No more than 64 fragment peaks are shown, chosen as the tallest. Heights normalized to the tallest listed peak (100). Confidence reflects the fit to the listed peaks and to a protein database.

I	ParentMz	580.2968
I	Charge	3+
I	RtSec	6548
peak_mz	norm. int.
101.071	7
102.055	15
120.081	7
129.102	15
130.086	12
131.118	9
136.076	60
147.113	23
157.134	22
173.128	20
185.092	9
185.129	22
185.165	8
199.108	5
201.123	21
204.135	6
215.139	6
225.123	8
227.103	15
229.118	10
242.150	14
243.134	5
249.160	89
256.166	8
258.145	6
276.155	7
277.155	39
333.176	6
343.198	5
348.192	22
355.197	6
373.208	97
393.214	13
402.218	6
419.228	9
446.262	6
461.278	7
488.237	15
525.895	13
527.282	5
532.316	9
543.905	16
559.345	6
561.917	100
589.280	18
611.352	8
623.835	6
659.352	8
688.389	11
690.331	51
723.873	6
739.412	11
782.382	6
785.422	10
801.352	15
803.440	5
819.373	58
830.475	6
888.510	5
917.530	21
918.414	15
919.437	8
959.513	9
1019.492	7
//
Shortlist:
#1 YIAIASTTVETTDPEK | secure
Mods: none
Chemical formula: C76H123N17O29
Calculated mass: 1737.8673 Da
Precursor error: +0.8 ppm
From protein: Rab GDP dissociation inhibitor alpha (GDI1, P31150)
Protein positions: 349-364
Measured neutral mass: 1737.869 Da
Labelled peaks:
- E immonium, 102.055
- y_1-18, 129.102
- y_1-17, 130.086
- Y immonium, 136.076
- y_1, 147.113
- int IA-28, 157.134
- int TV-28, 173.128
- int IA, 185.129
- int PE-28, 199.108
- int TV, 201.123
- int PE, 227.103
- int VE, 229.118
- a_2, 249.160
- int AIA, 256.166
- y_2-18, 258.145
- y_2, 276.155
- b_2, 277.155
- int AIAS, 343.198
- b_3, 348.192
- y_3-18, 355.197
- y_3, 373.208
- b_4, 461.278
- y_4, 488.237
- b_5, 532.316
- y_5, 589.280
- y_6, 690.331
- y_7, 819.373
- y_9, 1019.492

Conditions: Species sampled: Homo sapiens. Sample conditions: material: colorectal tissue, microdissected cells (FFPE); clinical group: adenoma. The digestion used trypsin. How were the ions fragmented? By HCD.